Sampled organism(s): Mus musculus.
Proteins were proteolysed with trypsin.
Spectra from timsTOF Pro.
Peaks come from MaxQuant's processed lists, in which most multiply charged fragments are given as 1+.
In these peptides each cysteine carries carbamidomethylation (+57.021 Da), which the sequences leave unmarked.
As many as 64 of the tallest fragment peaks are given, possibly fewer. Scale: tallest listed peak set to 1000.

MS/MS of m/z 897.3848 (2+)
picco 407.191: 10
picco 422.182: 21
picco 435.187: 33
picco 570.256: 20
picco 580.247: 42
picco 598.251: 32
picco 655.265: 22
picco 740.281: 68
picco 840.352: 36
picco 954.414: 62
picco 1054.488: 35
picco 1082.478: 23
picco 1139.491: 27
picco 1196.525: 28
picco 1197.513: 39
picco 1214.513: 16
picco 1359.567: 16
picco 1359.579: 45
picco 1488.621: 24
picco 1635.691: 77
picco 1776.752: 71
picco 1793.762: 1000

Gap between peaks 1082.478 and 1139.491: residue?
The interval measures 57.013 and matches glycine (G), residue mass 57.021.

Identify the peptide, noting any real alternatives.
SAFEYGGQK(+86.04)CSACSR
P(correct): 90%

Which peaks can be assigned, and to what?
y3: 422.18
y5: 580.25
y6: 740.28
y7: 954.41
y8: 1082.48
y9: 1139.49
y9(2+): 570.26
y10: 1196.53
y11: 1359.58
y12: 1488.62
y13: 1635.69
b4: 435.19
b5: 598.25
b8: 840.35
b9: 1054.49
b10: 1214.51
a4: 407.19
p: 1793.76

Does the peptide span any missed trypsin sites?
Missed cleavages: none.

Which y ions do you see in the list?
y3, y5, y6, y7, y8, y9, y10, y11, y12 and y13.

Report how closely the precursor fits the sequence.
By calculation the m/z is 897.3827, which means an error of +2.3 ppm.

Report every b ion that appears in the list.
b4, b5, b8, b9 and b10.